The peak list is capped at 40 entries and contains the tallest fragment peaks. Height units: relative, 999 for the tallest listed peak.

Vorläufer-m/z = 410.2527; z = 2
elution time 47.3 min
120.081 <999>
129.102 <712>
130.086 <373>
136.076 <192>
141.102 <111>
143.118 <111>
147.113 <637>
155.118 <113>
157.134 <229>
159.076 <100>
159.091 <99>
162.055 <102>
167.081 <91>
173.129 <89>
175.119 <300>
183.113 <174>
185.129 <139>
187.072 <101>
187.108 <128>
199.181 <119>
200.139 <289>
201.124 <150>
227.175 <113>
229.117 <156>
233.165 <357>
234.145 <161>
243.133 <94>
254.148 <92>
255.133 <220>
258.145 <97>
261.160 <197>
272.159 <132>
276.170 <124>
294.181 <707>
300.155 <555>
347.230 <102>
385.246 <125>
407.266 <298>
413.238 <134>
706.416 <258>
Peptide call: EGIILFK
Chance of being right: 0.60
Also possible: none in contention
Neutral mass: 818.491 Da
Matched peaks:
- y1 +K, 147.113
- y2 +F, 294.181
- y3 +L, 407.266
- b2 +EG, 187.072
- b3 +I, 300.155
- b4 +I, 413.238
- y1-H2O, 129.102
- y1-NH3, 130.086
- y2-H2O, 276.170
- a2, 159.076
- a3, 272.159
- a4, 385.246
- int(II-CO), 199.181
- int(II), 227.175
- int(LF-CO), 233.165
- int(LF), 261.160
- F immonium, 120.081

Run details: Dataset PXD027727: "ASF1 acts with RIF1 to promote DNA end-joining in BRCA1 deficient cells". Material from Homo sapiens was analysed. The digestion used trypsin. Mass spectrometer: Q Exactive HF. Fragmentation method: HCD.